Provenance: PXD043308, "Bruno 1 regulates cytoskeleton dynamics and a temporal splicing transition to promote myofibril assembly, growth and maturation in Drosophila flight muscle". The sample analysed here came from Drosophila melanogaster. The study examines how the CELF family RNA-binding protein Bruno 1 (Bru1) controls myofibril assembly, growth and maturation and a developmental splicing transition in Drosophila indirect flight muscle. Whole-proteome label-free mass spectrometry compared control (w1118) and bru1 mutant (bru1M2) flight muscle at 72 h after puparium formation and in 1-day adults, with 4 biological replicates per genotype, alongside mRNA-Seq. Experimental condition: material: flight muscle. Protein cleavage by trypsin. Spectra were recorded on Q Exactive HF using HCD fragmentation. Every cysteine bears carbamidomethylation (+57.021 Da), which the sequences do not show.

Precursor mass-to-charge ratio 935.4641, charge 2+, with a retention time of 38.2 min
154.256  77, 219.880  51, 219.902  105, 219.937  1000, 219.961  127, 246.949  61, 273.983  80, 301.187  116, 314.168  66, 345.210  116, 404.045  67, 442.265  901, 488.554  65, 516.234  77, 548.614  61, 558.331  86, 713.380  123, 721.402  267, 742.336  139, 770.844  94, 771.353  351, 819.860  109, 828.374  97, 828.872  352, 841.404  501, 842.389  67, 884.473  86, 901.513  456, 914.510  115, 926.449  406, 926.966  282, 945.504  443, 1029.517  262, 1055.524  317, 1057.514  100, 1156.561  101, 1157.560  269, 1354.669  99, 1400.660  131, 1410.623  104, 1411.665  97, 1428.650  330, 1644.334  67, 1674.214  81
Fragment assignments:
  345.210 y3 +PTK
  442.265 y4 +P
  713.380 y7 +PSS
  1029.517 y11
  1354.669 y14 +PLD
  516.234 b4
  841.404 b7 +PLD
  1157.560 b11
  1428.650 b14 +PSS
  1410.623 b14-H2O
  1400.660 a14
  926.449 precursor-H2O(2+)
Ranked matches:
* ERTEPLDAGSTPSSPPTK	85%
Modifications: none
Molecular formula: C78H128N22O31
Monoisotopic mass: 1868.9116 Da
Precursor neutral mass: 1868.914 Da
Residues whose order the peaks leave open: E1-E4, P5-D7, A8-T11, P12-S14, P16-K18